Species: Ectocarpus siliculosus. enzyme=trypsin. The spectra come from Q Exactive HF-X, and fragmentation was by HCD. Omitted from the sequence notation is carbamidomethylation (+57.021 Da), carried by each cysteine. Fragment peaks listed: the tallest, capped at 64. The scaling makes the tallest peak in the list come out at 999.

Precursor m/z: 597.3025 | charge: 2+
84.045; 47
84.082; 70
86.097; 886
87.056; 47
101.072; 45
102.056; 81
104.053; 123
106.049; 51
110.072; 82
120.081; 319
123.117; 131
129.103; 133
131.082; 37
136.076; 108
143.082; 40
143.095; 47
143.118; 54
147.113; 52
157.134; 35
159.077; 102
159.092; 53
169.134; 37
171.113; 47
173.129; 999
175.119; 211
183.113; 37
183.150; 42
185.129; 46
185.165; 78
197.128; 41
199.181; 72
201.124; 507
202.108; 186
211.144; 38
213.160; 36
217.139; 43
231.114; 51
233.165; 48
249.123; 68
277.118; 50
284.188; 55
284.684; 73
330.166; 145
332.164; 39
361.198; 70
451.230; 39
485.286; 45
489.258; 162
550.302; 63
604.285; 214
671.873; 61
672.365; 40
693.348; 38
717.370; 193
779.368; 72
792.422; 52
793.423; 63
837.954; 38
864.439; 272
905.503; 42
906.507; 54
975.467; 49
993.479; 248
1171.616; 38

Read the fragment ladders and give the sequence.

A precursor at m/z 597.3025 with charge 2+ means a neutral mass of 1192.590 Da.

y ladder from the C-terminus, baseline water + proton = 19.018:
y1 175.119: +156.101 = R
y2 361.198: +186.079 = W
y3 489.258: +128.060 = Q
y4 604.285: +115.027 = D
y5 717.370: +113.085 = L/I
y6 864.439: +147.069 = F
y7 993.479: +129.040 = E
Delta mass, final y ion to intact peptide (MH+): 200.12 = a gap, perhaps L/I + S, or T + V

We read the b series from the N-terminus, starting from a proton (1.007):
b2 201.124: +200.117 = a gap, perhaps L/I + S, or T + V
b3 330.166: +129.042 = E

Partial sequence: (200.117 Da)EFLDQWR. Any L could be I.

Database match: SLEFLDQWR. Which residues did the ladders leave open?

200.117 Da is SL, whose residues add up to 200.116.
Peptide mass: 1192.588 Da (calculated).

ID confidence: secure
Annotated peaks:
84.045: Imm-E-H2O
86.097: Imm-L/I
101.072: Imm-Q
102.056: Imm-E
120.081: Imm-F
159.092: Imm-W
173.129: a2+
175.119: y1+
183.113: b2-H2O+
201.124: b2+
249.123: int(EF-CO)
277.118: int(EF)
330.166: b3+
361.198: y2+
489.258: y3+
604.285: y4+
717.370: y5+
864.439: y6+
975.467: y7-H2O+
993.479: y7+